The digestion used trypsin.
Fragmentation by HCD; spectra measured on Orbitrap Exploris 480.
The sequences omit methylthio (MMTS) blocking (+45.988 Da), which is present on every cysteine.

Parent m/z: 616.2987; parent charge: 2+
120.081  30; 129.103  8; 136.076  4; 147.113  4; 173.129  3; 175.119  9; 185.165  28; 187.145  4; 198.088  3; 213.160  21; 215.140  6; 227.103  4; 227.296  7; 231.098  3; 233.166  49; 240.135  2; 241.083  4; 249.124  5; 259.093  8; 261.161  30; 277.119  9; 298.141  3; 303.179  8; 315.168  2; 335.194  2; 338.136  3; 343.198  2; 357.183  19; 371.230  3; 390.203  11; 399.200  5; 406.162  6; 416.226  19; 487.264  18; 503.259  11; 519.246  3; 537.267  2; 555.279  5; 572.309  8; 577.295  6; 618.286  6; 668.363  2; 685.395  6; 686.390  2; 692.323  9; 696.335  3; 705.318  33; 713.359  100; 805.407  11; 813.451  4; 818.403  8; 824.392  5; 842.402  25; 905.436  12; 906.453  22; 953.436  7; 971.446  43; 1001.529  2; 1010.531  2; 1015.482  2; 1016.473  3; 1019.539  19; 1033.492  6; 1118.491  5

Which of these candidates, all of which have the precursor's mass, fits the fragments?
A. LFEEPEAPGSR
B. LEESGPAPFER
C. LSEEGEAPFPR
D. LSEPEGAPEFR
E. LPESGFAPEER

A

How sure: almost certain, 99%
Peaks accounted for: 120.081 = imm F | 175.119 = y1 | 227.103 = internal-EP | 231.098 = internal-EE-CO | 233.166 = a2 | 241.083 = internal-EE-H2O | 249.124 = internal-FE-CO | 259.093 = internal-EE | 261.161 = b2 | 277.119 = internal-FE | 298.141 = internal-PEA | 357.183 = y7++ | 390.203 = b3 | 399.200 = y4-NH3 | 406.162 = internal-FEE | 416.226 = y4 | 487.264 = y5 | 519.246 = b4 | 696.335 = y7-NH3 | 713.359 = y7 | 824.392 = y8-H2O | 842.402 = y8 | 953.436 = y9-H2O | 971.446 = y9